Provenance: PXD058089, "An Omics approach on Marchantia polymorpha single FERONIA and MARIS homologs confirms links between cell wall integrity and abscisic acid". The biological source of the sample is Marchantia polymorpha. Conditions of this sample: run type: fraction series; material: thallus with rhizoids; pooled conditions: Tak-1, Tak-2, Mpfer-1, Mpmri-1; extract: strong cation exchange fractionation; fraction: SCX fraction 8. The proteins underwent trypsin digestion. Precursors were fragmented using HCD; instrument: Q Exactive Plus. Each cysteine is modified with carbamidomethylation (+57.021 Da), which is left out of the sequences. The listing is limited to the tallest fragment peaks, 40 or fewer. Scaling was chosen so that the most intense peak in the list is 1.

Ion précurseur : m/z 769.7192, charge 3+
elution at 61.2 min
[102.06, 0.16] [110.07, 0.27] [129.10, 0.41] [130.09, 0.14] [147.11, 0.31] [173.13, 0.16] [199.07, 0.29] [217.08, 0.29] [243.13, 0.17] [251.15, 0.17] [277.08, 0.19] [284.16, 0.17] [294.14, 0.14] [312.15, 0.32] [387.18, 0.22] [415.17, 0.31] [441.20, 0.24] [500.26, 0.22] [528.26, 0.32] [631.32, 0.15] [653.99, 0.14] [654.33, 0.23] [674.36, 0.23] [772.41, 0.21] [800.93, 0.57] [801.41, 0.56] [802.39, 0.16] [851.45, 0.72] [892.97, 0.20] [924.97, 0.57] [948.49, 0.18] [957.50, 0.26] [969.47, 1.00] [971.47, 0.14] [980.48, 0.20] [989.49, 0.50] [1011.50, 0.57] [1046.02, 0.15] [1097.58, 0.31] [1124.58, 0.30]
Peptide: ESIEM(ox)TGPVHIKPAPEANGWK
Match probability: 99%
Cleavages seen: 10 of 20
Order not shown by the fragments: E1-S2, P8-V9, H10-I11, P13-W20
Explained peaks:
102.06,a1+
110.07,imm. H
129.10,y1-H2O+
130.09,y1-NH3+
147.11,y1+
199.07,b2-H2O+
217.08,b2+
243.13,int. IE
251.15,int. HI
277.08,int. EM(ox)
312.15,b3-H2O+
441.20,b4-H2O+
674.36,y12++
772.41,y14++
800.93,y15++
851.45,y16++
892.97,y17-CH4SO++
924.97,y17++
957.50,y18-CH4SO++
969.47,y9+
980.48,y18-H2O++
989.49,y18++
1046.02,y19++
1097.58,y10+